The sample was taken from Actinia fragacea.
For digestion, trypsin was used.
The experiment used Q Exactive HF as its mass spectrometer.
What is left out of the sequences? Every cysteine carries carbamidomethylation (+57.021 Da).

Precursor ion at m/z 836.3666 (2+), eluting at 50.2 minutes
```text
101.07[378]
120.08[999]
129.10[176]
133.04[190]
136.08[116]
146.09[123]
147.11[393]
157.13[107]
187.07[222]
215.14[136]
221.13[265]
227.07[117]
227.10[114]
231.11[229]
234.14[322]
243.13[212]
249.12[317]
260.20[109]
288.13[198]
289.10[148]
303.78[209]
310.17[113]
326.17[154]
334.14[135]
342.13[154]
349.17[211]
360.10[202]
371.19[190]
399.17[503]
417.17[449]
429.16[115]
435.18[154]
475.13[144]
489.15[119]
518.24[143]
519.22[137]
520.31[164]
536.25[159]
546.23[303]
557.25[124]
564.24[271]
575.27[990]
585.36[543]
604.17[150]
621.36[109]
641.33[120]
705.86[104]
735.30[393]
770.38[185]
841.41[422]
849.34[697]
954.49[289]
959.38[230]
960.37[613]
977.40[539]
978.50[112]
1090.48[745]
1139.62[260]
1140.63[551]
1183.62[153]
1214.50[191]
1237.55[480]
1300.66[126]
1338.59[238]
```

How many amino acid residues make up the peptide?
14 residues.

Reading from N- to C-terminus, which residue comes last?
Lysine, i.e. K.

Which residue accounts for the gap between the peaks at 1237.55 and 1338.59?
Measured gap 101.04 versus residue mass 101.05: a match to threonine (T).

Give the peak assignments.
147.11 [y1+] | 234.14 [y2+] | 349.17 [y3+] | 575.27 [y5+] | 735.30 [y6+] | 849.34 [y7+] | 977.40 [y8+] | 1090.48 [y9+] | 1237.55 [y10+] | 1338.59 [y11+] | 187.07 [b2+] | 334.14 [b3+] | 435.18 [b4+] | 129.10 [y1-H2O+] | 557.25 [y5-H2O+] | 959.38 [y8-H2O+] | 960.37 [y8-NH3+] | 417.17 [b4-H2O+] | 564.24 [b5-H2O+] | 221.13 [internal FT-CO] | 227.10 [internal PE] | 231.11 [internal FT-H2O] | 249.12 [internal FT] | 342.13 [internal PED] | 429.16 [internal PEDS] | 101.07 [Q immonium] | 120.08 [F immonium] | 133.04 [C(cam) immonium]

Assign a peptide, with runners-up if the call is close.
EGFTFIQNCPEDSK [confident]

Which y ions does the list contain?
y1, y2, y3, y5, y6, y7, y8, y9, y10 and y11.

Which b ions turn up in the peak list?
b2, b3 and b4.

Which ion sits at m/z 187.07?
m/z 187.07, ion b2+, the first 2 residues (EG), charge 1+.